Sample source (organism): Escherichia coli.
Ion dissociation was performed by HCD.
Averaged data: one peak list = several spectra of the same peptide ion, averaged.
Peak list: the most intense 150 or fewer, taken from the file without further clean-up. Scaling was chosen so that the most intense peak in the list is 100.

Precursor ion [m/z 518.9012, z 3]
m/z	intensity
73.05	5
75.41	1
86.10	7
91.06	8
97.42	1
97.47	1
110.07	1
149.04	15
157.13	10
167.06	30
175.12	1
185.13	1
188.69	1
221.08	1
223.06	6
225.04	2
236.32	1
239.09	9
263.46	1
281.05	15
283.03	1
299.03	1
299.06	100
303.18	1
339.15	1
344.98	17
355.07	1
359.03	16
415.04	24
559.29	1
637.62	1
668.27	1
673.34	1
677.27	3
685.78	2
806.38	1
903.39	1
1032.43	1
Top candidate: ALSN[Deamidated]HENDNQQQR - 50% or ALSNHEN[Deamidated]DNQQQR - 35% or something unlisted - 15%
Protein: Chromosome partition protein MukB (mukB, P22523)
Organism: Escherichia coli
Labelled peaks for the first candidate:
m/z 86.10: Imm-L/I
m/z 110.07: Imm-H
m/z 157.13: a2
m/z 175.12: y1
m/z 185.13: b2
m/z 303.18: y2
m/z 559.29: y4
m/z 673.34: y5
m/z 677.27: y11-NH3(2+)
m/z 685.78: y11(2+)